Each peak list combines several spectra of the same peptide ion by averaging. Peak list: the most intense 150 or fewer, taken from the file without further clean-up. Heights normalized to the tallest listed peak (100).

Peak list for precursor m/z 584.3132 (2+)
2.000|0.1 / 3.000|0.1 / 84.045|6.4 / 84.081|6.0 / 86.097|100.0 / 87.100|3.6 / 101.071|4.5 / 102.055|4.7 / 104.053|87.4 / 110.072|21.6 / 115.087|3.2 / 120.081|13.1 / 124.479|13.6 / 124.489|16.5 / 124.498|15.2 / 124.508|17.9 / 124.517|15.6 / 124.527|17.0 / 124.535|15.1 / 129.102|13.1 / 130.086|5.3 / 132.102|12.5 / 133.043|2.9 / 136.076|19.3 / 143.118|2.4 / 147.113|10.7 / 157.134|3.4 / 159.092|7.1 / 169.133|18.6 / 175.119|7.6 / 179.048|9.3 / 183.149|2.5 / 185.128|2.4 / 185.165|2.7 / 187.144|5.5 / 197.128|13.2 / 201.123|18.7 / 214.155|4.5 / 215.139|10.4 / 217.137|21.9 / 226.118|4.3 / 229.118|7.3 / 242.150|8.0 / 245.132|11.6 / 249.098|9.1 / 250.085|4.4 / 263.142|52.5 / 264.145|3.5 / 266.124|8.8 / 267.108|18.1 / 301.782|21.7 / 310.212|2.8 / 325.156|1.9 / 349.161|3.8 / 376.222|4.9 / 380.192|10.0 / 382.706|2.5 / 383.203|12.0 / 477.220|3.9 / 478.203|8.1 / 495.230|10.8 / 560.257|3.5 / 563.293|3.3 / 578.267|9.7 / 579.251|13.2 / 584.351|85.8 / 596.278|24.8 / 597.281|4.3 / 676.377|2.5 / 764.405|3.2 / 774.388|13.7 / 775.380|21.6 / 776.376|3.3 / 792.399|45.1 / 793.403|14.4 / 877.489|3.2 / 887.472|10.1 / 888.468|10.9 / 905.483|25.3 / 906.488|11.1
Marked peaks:
mz,ion
132.102,y1 +L
263.142,y2 +M
376.222,y3 +I
495.230,b4
596.278,b5 +T
792.399,b7 +PV
905.483,b8 +I
245.132,y2-H2O
349.161,b3-H2O
477.220,b4-H2O
478.203,b4-NH3
578.267,b5-H2O
579.251,b5-NH3
774.388,b7-H2O
887.472,b8-H2O
101.071,a1
764.405,a7
877.489,a8
169.133,internal PV-CO
197.128,internal PV
266.124,internal HQ
310.212,internal PVI
84.045,immonium Q-NH3
86.097,immonium L/I
104.053,immonium M
110.072,immonium H
87.100,immonium L/I M+1
264.145,y2 M+1
597.281,b5 M+1
793.403,b7 M+1
888.468,b8-H2O M+1
906.488,b8 M+1
Proposed peptides:
#1 QTHQTPVIML (firm)
Modified residues: none | Chemical formula: C51H86N14O15S | Bonds covered: 5 of 9 | Order not fixed by the main ion series: Q1-Q4, P6-V7

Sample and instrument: Organism(s): Escherichia coli. Fragment ions were generated by HCD.